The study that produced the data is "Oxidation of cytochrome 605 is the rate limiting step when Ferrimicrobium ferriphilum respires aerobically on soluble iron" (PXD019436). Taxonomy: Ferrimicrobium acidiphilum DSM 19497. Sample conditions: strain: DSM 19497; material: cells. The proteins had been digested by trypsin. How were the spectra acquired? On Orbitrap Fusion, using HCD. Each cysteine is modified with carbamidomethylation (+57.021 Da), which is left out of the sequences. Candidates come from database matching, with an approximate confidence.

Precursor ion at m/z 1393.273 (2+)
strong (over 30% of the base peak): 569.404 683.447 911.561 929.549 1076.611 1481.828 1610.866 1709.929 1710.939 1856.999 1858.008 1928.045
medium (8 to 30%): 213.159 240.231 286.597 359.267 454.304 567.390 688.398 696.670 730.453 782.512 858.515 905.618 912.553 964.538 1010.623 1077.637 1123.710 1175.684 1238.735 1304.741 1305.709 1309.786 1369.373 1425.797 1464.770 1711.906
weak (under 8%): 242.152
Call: VLLQLYQAFVEGDADLVEVNPLIVK, 0.99
Calculated monoisotopic mass: 2784.5313 Da | Matched intensity: 85% | Bonds covered: 18 of 24 | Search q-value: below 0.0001 | Source protein: Succinate--CoA ligase [ADP-forming] subunit beta (sucC, A0A0D8FTE7) | Neutral mass: 2784.531 Da
Ions assigned: b2 213.159 | int LQ 242.152 | y3 359.267 | b4 454.304 | b5 567.390 | y5 569.404 | y6 683.447 | b6 730.453 | y7 782.512 | b7 858.515 | y8 911.561 | b8 929.549 | y18^2 964.538 | y9 1010.623 | b9 1076.611 | y10 1123.710 | b10 1175.684 | y11 1238.735 | b11 1304.741 | y12 1309.786 | y14 1481.828 | y15 1610.866 | y16 1709.929 | y16 iso1 1710.939 | y17 1856.999 | y17 iso1 1858.008 | y18 1928.045